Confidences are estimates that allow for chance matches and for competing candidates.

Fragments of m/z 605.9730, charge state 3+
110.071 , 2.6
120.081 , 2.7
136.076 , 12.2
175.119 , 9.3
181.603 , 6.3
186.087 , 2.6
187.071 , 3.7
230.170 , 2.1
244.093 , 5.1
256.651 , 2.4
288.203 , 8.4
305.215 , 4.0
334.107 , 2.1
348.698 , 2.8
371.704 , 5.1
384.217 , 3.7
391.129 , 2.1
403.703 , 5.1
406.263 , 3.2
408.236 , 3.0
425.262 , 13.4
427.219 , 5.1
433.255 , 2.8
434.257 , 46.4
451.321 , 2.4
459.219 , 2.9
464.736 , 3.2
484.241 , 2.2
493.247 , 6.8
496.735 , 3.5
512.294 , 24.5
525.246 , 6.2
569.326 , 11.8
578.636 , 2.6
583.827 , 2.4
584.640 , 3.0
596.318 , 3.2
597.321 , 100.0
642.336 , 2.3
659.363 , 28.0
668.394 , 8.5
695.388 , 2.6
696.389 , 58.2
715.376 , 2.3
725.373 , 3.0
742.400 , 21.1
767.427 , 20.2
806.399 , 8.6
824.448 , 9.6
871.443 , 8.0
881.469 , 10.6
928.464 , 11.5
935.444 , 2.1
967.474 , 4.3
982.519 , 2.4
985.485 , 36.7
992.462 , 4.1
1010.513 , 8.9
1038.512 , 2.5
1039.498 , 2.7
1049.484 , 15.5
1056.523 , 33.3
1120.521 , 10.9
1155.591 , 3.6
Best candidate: [+304.2071]-EYVAGGEM[+15.9949]FSHLR (0.99)
Chemical formula: C74[13C]7H123N19[15N]2O24S
Calculated mass: 1814.8946 Da
Intensity explained: 92%
Source protein: cAMP-dependent protein kinase catalytic subunit alpha (Prkaca, P05132)
Protein positions: 122-134
Neutral mass: 1814.897 Da
Residues the ladder does not order: none
Fragment matches:
110.071 , 2.6 (imm(H))
120.081 , 2.7 (imm(F))
136.076 , 12.2 (imm(Y))
175.119 , 9.3 (y1)
181.603 , 6.3 (?)
186.087 , 2.6 (internal AGG)
187.071 , 3.7 (internal GE)
230.170 , 2.1 (?)
244.093 , 5.1 (internal GGE)
256.651 , 2.4 (y4²⁺)
288.203 , 8.4 (y2)
305.215 , 4.0 (cleaved tag)
334.107 , 2.1 (internal GEM[+15.9949])
348.698 , 2.8 (?)
371.704 , 5.1 (y6-CH4SO²⁺)
384.217 , 3.7 (?)
391.129 , 2.1 (internal GGEM[+15.9949])
403.703 , 5.1 (y6²⁺)
406.263 , 3.2 (a1)
408.236 , 3.0 (y3-NH3)
425.262 , 13.4 (y3)
427.219 , 5.1 (?)
433.255 , 2.8 (?)
434.257 , 46.4 (b1)
451.321 , 2.4 (?)
459.219 , 2.9 (y7-H2O²⁺)
464.736 , 3.2 (y8-CH4SO²⁺)
484.241 , 2.2 (?)
493.247 , 6.8 (y9-CH4SO²⁺)
496.735 , 3.5 (y8²⁺)
512.294 , 24.5 (y4)
525.246 , 6.2 (y9²⁺)
569.326 , 11.8 (a2)
578.636 , 2.6 (?)
583.827 , 2.4 (?)
584.640 , 3.0 (precursor-CH4SO³⁺)
596.318 , 3.2 (?)
597.321 , 100.0 (b2)
642.336 , 2.3 (y5-NH3)
659.363 , 28.0 (y5)
668.394 , 8.5 (a3)
695.388 , 2.6 (?)
696.389 , 58.2 (b3)
715.376 , 2.3 (?)
725.373 , 3.0 (?)
742.400 , 21.1 (y6-CH4SO)
767.427 , 20.2 (b4)
806.399 , 8.6 (y6)
824.448 , 9.6 (b5)
871.443 , 8.0 (y7-CH4SO)
881.469 , 10.6 (b6)
928.464 , 11.5 (y8-CH4SO)
935.444 , 2.1 (y7)
967.474 , 4.3 (?)
982.519 , 2.4 (a7)
985.485 , 36.7 (y9-CH4SO)
992.462 , 4.1 (y8)
1010.513 , 8.9 (b7)
1038.512 , 2.5 (?)
1039.498 , 2.7 (?)
1049.484 , 15.5 (y9)
1056.523 , 33.3 (y10-CH4SO)
1120.521 , 10.9 (y10)
1155.591 , 3.6 (y11-CH4SO)

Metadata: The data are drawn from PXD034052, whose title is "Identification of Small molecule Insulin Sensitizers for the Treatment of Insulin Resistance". Material from Mus musculus was analysed. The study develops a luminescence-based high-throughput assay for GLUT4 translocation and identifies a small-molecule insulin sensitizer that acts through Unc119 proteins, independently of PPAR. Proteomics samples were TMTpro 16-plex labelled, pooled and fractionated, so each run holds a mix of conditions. Sample conditions: multiplex: pooled TMTpro-16plex channels of mixed experimental conditions. The proteins underwent trypsin digestion. Precursors were fragmented using HCD; instrument: Orbitrap Eclipse.